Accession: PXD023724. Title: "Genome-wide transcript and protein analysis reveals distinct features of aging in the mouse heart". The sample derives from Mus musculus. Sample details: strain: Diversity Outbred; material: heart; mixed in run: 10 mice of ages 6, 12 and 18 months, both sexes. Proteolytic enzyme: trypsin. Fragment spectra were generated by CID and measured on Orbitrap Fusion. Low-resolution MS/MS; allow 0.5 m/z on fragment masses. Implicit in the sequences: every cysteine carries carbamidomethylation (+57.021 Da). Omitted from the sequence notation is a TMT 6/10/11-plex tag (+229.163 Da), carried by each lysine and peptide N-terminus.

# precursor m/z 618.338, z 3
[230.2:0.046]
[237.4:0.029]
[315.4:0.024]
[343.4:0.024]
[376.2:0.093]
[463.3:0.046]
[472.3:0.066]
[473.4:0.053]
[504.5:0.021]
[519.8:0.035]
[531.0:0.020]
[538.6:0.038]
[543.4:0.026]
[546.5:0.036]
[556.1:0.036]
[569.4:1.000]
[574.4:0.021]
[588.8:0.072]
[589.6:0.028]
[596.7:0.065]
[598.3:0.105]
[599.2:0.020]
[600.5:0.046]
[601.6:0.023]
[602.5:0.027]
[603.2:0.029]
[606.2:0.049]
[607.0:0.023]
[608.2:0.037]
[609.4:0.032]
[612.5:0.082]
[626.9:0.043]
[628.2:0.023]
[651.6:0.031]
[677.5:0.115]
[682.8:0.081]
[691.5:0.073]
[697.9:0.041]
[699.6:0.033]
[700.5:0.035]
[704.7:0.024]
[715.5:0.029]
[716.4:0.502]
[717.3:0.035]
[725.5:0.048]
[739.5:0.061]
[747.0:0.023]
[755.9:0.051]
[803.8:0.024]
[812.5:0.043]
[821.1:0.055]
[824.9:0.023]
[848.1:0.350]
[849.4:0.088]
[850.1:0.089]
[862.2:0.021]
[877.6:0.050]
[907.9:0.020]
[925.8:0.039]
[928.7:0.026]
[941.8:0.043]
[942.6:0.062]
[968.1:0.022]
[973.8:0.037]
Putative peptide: LEEDVLPEMGIK and a sodium ion in place of a proton (+21.982 Da), position not fixed by the fragments
Probability correct: 90%
From protein: Serine protease inhibitor A3K (Serpina3k, P07759) | Location: 323-334 | Measured neutral mass: 1851.992 Da
Annotated peaks: y8^2+ = 569.4 | b4 = 716.4 | y4 = 677.5 | y1 = 376.2 | precursor-H2O^3+ = 612.5 | y10^2+ = 691.5 | y11^2+ = 755.9 | y6^2+ = 463.3 | y9^2+ = 626.9 | y3 = 546.5 | b4 13C = 717.3 | b6 = 928.7 | b1 = 343.4 | a1 = 315.4